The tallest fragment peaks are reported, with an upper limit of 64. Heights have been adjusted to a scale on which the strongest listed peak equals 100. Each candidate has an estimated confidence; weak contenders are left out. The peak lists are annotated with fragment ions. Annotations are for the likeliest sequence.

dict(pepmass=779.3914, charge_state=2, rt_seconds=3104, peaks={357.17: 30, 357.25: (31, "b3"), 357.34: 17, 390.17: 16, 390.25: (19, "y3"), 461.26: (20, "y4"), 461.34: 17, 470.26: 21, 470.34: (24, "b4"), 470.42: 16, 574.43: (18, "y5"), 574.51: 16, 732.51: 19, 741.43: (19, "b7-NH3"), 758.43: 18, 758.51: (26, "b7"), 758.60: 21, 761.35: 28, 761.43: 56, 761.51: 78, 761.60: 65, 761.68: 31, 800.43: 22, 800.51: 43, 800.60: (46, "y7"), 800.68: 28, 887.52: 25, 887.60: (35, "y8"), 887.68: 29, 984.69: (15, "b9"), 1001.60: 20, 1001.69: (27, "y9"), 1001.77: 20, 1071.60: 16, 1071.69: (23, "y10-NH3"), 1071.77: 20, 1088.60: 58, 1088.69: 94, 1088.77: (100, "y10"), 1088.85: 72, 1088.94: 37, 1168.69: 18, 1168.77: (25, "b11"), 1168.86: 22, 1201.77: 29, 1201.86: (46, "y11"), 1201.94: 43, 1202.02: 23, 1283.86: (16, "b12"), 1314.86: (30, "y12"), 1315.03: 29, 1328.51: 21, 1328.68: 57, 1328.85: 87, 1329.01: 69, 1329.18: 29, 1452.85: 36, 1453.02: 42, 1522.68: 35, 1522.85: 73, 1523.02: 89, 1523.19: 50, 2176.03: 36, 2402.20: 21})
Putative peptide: DQIISNSPELADQK 90%
Modified residues: none; Elemental formula: C65H108N18O26; Share of listed intensity explained: 23%; Neutral mass: 1556.768 Da; Peptide ends: one end was not made by the enzyme

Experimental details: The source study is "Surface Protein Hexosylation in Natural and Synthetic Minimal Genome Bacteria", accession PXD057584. Organisms in this study: Mycoplasmoides genitalium G37 and Mycoplasma mycoides subsp. capri str. GM12. Sample details: strain: JCVI-Syn3A; material: membrane-enriched cell fraction; genotype: synthetic minimal genome; medium: SP4 medium with 3 mg/mL maltose; time: stationary phase; extract: trypsin/Lys-C digest, C18 cleanup. Proteins were digested with trypsin. Acquisition instrument: LTQ Orbitrap Velos Pro. Fragments were measured at unit resolution, so match them within 0.5 m/z.